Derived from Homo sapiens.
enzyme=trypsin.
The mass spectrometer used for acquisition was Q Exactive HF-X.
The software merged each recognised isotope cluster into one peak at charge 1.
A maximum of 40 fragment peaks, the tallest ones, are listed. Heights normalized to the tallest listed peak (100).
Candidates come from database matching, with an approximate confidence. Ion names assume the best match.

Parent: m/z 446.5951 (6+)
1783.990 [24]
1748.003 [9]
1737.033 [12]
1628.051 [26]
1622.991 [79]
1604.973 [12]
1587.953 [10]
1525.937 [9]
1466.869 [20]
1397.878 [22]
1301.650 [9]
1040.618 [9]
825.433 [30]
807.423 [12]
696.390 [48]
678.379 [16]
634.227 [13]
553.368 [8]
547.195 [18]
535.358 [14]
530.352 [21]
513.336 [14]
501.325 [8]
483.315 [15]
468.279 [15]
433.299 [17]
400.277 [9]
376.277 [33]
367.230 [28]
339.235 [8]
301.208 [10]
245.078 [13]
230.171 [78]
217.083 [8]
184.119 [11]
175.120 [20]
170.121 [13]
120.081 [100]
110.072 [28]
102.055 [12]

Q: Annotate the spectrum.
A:
y1: 175.120
y7: 1040.618
y8: 1397.878
y9: 1525.937
y10: 1622.991
y11: 1737.033
b1: 367.230
b1²⁺: 184.119
b2: 468.279
b4: 696.390
b5: 825.433
y10-H2O: 1604.973
b4-H2O: 678.379
b5-H2O: 807.423
a1: 339.235
a3: 553.368
int. DE-CO: 217.083
int. DE: 245.078
immonium E: 102.055
immonium H: 110.072
tag ion: 230.171

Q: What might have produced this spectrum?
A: {"(tmt)-HTLDELNPQK(tmt)SK(tmt)HQGVR": "near certain"}

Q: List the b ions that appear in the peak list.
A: b1, b2, b4 and b5.

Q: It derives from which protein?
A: 5'-AMP-activated protein kinase catalytic subunit alpha-1 (PRKAA1, Q13131), residues 387 to 403.

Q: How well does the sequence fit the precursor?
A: The theoretical value, m/z 446.5953, yields a relative error of -0.5 ppm.